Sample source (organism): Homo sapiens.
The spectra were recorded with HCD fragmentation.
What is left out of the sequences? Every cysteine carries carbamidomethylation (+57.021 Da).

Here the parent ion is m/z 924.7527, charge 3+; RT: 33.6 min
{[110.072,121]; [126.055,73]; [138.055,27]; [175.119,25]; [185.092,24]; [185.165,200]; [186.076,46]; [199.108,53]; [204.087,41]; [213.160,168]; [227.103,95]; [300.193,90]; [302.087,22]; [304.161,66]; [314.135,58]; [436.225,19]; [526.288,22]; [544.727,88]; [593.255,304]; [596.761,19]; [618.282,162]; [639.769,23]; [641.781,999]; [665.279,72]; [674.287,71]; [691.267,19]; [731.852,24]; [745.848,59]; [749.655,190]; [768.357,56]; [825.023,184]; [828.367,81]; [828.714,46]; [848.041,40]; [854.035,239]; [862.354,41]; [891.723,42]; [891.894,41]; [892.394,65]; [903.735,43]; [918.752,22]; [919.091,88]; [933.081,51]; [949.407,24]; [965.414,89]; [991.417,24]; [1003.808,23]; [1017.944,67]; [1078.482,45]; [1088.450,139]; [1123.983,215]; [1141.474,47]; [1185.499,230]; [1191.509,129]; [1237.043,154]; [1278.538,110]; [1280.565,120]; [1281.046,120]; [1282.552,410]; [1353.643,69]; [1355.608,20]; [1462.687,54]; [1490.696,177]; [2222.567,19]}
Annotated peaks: 175.119 = y(1) | 304.161 = y(2) | 618.282 = y(5) | 862.354 = y(7) | 1088.450 = y(9) | 544.727 = y(9)++ | 1185.499 = y(10) | 593.255 = y(10)++ | 1282.552 = y(11) | 641.781 = y(11)++ | 891.894 = y(15)++ | 949.407 = y(16)++ | 1017.944 = y(17)++ | 1123.983 = y(19)++ | 1237.043 = y(21)++ | 825.023 = y(21)+++ | 1280.565 = y(22)++ | 854.035 = y(22)+++ | 891.723 = y(23)+++ | 213.160 = b(2) | 300.193 = b(3) | 526.288 = b(5) | 1353.643 = b(12) | 1490.696 = b(13) | 745.848 = b(13)++ | 185.165 = a(2) | 1462.687 = a(13) | 918.752 = precursor-H2O+++ | 919.091 = precursor-NH3+++ | 185.092 = SP internal | 199.108 = PE-CO internal | 227.103 = PE internal | 314.135 = SPE internal | 665.279 = PPPEED internal | 691.267 = PEPDHD internal | 110.072 = immonium H | 892.394 = y(15)++ isotope
Rank 1: VLSPEPDHDSLYHPPPEEDQGEER (prob. 99%)
PTMs: none
Formula: C119H174N32O45
Bond coverage: 15 of 23
Protein: Proline-rich acidic protein 1 (PRAP1, Q96NZ9)
Residues: 102-125
Organism: Homo sapiens
Measured neutral mass: 2771.236 Da
Order not fixed by the main ion series: P4-E5, P6-D7, S10-Y12, P16-E17, E18-D19, Q20-E22